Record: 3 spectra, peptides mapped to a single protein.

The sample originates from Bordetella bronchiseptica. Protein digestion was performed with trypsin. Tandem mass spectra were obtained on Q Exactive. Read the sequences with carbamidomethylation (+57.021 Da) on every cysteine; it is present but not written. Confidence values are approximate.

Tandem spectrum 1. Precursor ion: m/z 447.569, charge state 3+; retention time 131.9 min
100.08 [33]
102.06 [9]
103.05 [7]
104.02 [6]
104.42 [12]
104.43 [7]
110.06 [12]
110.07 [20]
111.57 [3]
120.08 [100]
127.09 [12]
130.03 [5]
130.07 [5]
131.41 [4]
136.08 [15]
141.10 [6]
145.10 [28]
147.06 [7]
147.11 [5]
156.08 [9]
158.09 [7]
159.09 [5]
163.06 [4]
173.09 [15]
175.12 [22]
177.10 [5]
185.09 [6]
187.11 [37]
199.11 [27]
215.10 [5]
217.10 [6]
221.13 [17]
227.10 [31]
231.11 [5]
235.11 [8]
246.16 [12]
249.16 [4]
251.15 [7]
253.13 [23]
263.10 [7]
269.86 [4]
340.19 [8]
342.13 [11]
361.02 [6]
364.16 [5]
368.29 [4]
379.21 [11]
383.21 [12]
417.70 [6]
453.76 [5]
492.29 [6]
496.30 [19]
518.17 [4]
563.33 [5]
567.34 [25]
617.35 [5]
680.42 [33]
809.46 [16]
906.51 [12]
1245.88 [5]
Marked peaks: 175.12 (y1+) | 246.16 (y2+) | 383.21 (y3+) | 496.30 (y4+) | 567.34 (y5+) | 680.42 (y6+) | 809.46 (y7+) | 906.51 (y8+) | 453.76 (y8++) | 173.09 (b2+) | 158.09 (y1-NH3+) | 145.10 (a2+) | 199.11 (int. PE-CO) | 227.10 (int. PE) | 235.11 (int. FD-CO) | 251.15 (int. LH) | 263.10 (int. FD) | 340.19 (int. PEL) | 342.13 (int. DPE) | 102.06 (E immonium) | 110.07 (H immonium) | 120.08 (F immonium)
Hits:
1. ATFDPELALHAR (0.99)

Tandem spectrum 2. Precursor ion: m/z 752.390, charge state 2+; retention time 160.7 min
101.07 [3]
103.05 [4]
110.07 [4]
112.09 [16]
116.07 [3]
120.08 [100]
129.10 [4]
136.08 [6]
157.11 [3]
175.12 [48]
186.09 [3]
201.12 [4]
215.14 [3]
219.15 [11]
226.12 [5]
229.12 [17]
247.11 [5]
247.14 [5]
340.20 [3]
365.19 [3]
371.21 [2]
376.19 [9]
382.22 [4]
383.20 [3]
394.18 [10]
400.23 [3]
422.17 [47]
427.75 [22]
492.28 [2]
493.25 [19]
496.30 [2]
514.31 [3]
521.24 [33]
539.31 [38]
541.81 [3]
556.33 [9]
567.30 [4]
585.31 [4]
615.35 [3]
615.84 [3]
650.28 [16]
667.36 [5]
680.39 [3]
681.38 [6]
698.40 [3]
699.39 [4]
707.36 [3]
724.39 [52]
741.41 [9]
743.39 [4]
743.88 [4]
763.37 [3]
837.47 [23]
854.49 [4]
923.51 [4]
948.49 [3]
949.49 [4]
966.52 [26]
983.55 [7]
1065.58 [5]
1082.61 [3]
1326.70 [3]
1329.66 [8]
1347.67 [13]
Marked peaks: 175.12 (y1+) | 556.33 (y4+) | 741.41 (y6+) | 371.21 (y6++) | 854.49 (y7+) | 427.75 (y7++) | 983.55 (y8+) | 492.28 (y8++) | 1082.61 (y9+) | 541.81 (y9++) | 615.35 (y10++) | 422.17 (b3+) | 521.24 (b4+) | 650.28 (b5+) | 763.37 (b6+) | 1329.66 (b11+) | 157.11 (y1-H2O+) | 539.31 (y4-NH3+) | 667.36 (y5-NH3+) | 724.39 (y6-NH3+) | 837.47 (y7-NH3+) | 966.52 (y8-NH3+) | 1065.58 (y9-NH3+) | 247.11 (a2+) | 394.18 (a3+) | 493.25 (a4+) | 743.39 (precursor-H2O++) | 743.88 (precursor-NH3++) | 186.09 (int. GQ) | 201.12 (int. VE-CO) | 219.15 (int. FV-CO) | 226.12 (int. QP) | 229.12 (int. VE) | 247.14 (int. FV) | 376.19 (int. FVE) | 382.22 (int. PQR) | 101.07 (Q immonium) | 112.09 (R-NH3 immonium) | 120.08 (F immonium) | 136.08 (Y immonium) | 615.84 (y10++ 13C)
Hits:
1. [Gln->pyro-Glu]-QYFVEIGQPQRR (0.99)

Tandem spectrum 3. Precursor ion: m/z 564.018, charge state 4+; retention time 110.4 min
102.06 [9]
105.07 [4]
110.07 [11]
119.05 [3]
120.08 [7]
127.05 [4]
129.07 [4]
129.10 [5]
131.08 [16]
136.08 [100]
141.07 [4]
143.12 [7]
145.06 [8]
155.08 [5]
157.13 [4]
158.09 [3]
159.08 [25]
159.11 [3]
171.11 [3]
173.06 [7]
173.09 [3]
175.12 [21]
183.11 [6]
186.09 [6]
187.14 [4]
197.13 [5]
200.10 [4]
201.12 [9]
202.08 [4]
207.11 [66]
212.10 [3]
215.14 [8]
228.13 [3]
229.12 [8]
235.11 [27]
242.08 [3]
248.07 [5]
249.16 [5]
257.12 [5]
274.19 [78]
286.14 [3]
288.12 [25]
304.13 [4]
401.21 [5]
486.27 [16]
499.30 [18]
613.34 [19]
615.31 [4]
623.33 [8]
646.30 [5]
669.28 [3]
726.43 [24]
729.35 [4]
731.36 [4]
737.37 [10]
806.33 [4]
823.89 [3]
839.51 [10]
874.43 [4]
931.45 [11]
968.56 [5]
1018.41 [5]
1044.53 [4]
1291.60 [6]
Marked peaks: 175.12 (y1+) | 274.19 (y2+) | 486.27 (y4+) | 623.33 (y5+) | 737.37 (y6+) | 874.43 (y7+) | 931.45 (y8+) | 1044.53 (y9+) | 1291.60 (y11+) | 646.30 (y11++) | 731.36 (y13++) | 823.89 (y16++) | 235.11 (b2+) | 158.09 (y1-NH3+) | 207.11 (a2+) | 127.05 (int. GS-H2O) | 129.07 (int. GA) | 143.12 (int. AV-CO) | 145.06 (int. GS) | 171.11 (int. AV) | 173.06 (int. DG) | 186.09 (int. GGA) | 200.10 (int. GAA) | 201.12 (int. LD-CO) | 202.08 (int. GSG) | 229.12 (int. LD) | 248.07 (int. SC) | 257.12 (int. GGAA) | 286.14 (int. LDG) | 110.07 (H immonium) | 136.08 (Y immonium)
Hits:
1. AYLDGSGGAAVSCLGHNHPDVR (0.99)

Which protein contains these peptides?
Aminotransferase, class III (L490_3054, A0ABR4RB71).

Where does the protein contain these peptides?
AYLDGSGGAAVSCLGHNHPDVR (33-54), QYFVEIGQPQRR (114-125), ATFDPELALHAR (375-386).

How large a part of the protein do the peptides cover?
The covered part amounts to 46 of 446 residues (10%).